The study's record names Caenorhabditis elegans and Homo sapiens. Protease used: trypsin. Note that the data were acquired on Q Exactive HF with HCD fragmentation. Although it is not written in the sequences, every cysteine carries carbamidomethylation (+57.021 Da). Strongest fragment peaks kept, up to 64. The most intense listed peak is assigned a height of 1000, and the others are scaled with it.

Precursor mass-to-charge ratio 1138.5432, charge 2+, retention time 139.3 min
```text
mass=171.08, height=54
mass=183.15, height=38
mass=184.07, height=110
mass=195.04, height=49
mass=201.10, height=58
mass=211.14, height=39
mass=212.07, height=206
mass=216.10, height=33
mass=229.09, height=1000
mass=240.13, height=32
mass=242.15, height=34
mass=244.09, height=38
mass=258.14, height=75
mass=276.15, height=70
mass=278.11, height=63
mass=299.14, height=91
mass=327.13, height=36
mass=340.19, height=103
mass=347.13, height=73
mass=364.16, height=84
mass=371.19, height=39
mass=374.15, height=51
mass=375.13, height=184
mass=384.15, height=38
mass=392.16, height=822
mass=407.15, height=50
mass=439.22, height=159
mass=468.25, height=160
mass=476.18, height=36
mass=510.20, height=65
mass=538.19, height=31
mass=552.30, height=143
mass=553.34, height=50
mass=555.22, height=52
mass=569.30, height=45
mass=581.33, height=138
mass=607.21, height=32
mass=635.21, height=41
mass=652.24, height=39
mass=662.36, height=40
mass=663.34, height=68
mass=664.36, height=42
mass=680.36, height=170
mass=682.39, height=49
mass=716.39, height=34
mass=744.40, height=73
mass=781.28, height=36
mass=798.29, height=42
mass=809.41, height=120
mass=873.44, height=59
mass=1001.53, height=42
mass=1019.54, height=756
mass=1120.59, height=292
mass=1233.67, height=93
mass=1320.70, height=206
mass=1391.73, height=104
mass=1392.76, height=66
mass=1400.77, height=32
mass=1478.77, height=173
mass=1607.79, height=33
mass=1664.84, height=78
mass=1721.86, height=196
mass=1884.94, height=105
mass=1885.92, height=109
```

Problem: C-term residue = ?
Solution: K, that is, lysine.

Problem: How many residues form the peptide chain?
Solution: 20 amino acid residues.

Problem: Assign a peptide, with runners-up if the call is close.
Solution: NNYYGGESASLTPLEQLYEK - 99%

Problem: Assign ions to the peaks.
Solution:
183.15 internal PL-CO
201.10 a2
211.14 internal PL
212.07 b2-NH3
229.09 b2
242.15 internal QL
244.09 internal GGE
258.14 y2-H2O
276.15 y2
278.11 internal NY
299.14 internal YY-CO
327.13 internal YY
340.19 internal PLE
364.16 a3
371.19 internal LEQ
374.15 b3-H2O
375.13 b3-NH3
384.15 internal YYG
392.16 b3
407.15 internal YGGE
439.22 y3
468.25 internal PLEQ
538.19 b4-NH3
552.30 y4
555.22 b4
581.33 internal PLEQL
652.24 b6-NH3
662.36 y5-H2O
663.34 y5-NH3
680.36 y5
744.40 internal PLEQLY
781.28 b7-NH3
809.41 y6
1001.53 y8-H2O
1019.54 y8
1120.59 y9
1233.67 y10
1320.70 y11
1391.73 y12
1478.77 y13
1664.84 y15
1721.86 y16